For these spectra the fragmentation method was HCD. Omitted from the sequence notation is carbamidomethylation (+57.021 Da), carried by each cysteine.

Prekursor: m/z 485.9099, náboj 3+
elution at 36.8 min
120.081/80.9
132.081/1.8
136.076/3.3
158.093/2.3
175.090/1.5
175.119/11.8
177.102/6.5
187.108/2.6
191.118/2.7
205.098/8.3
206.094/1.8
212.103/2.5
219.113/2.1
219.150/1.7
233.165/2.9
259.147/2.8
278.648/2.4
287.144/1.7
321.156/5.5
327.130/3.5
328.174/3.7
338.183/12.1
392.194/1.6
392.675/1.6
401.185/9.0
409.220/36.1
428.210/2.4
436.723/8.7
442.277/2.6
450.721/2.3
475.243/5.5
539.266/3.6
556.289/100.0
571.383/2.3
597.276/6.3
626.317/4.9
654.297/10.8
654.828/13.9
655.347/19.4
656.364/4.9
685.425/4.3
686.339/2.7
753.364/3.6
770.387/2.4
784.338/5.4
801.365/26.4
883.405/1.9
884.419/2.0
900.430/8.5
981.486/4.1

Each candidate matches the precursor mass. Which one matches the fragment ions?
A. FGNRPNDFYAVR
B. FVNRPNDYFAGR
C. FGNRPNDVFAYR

C, sequence FGNRPNDVFAYR. Matched fragment ions of the b and y series: 12 for A, 3 for B and 16 for C.

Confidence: firm
Peaks accounted for: 120.08 [immonium F], 136.08 [immonium Y], 158.09 [y1-NH3], 175.12 [y1], 177.10 [a2], 191.12 [int FA-CO], 205.10 [b2], 212.10 [int PN], 219.11 [int FA], 278.65 [y4++], 321.16 [y2-NH3], 327.13 [int PND], 328.17 [int GNR], 338.18 [y2], 392.19 [y3-NH3], 392.68 [b7-NH3++], 401.19 [b7++], 409.22 [y3], 450.72 [b8++], 475.24 [b4], 539.27 [y4-NH3], 556.29 [y4], 626.32 [y10++], 654.83 [y11++], 686.34 [b6], 753.36 [y6-NH3], 770.39 [y6], 784.34 [b7-NH3], 801.37 [b7], 883.41 [b8-NH3], 900.43 [b8], 981.49 [y8]